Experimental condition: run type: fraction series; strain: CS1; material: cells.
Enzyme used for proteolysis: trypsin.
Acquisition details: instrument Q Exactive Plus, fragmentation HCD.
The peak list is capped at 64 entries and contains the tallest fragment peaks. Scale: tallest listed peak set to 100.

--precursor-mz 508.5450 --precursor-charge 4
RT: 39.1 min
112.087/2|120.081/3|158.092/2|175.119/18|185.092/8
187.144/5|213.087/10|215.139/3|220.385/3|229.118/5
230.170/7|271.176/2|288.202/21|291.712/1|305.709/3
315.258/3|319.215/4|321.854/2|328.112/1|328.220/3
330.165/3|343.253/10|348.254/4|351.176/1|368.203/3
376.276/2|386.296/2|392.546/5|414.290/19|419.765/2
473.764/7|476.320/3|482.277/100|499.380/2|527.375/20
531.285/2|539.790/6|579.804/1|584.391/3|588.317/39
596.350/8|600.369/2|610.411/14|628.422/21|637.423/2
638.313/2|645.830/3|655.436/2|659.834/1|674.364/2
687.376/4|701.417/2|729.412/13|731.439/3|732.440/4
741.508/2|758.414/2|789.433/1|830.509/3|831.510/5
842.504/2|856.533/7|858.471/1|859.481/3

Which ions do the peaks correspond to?
175.119: y1
596.350: y5
482.277: y8(2+)
321.854: y8(3+)
539.790: y9(2+)
588.317: y10(2+)
392.546: y10(3+)
645.830: y11(2+)
343.253: b1
414.290: b2
527.375: b3
628.422: b4
741.508: b5
856.533: b6
158.092: y1-NH3
473.764: y8-NH3(2+)
579.804: y10-NH3(2+)
610.411: b4-H2O
758.414: b12-NH3(2+)
315.258: a1
386.296: a2
499.380: a3
185.092: internal DP-CO
187.144: internal LT-CO
213.087: internal DP
215.139: internal LT
229.118: internal LD
328.112: internal DPD
328.220: internal LTL
330.165: internal TLD
368.203: internal PNR
112.087: imm. R-NH3
230.170: cleaved tag

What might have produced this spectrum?
(tmt)-LALTLDPDPNRPPQVR
Confidence in the match: confident

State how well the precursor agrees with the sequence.
Taking 508.5442 as the calculated m/z, the error equals +1.6 ppm.

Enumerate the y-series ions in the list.
y1, y5, y8, y9, y10 and y11.

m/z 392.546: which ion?
m/z 392.546 is y10(3+): the last 10 residues (PDPNRPPQVR), charge 3+.